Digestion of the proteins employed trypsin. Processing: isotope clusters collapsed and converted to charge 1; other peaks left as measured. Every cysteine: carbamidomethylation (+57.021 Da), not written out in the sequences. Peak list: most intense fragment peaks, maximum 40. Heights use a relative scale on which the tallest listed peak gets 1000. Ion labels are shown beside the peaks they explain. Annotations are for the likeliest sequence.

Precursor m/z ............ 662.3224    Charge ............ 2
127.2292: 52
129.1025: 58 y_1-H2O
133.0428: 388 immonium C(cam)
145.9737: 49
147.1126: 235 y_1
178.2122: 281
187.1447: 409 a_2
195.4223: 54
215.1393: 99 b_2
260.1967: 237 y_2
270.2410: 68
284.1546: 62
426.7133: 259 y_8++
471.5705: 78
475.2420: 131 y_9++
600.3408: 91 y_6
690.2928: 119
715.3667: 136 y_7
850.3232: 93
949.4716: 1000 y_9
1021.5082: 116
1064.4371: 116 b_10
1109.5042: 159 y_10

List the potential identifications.
TLCPHDAGPDIK
Certainty: secure

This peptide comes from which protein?
SID1 transmembrane family member 1 (LOC118280242, A0A9R0F0H4, Spodoptera frugiperda), residues 116 to 127 (other genes whose proteins hold it: 2).

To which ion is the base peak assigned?
Identity of m/z 949.4716: y_9 - the last 9 residues (PHDAGPDIK), charge 1+.

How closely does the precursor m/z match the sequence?
Calc. m/z 662.3217, error +1.0 ppm.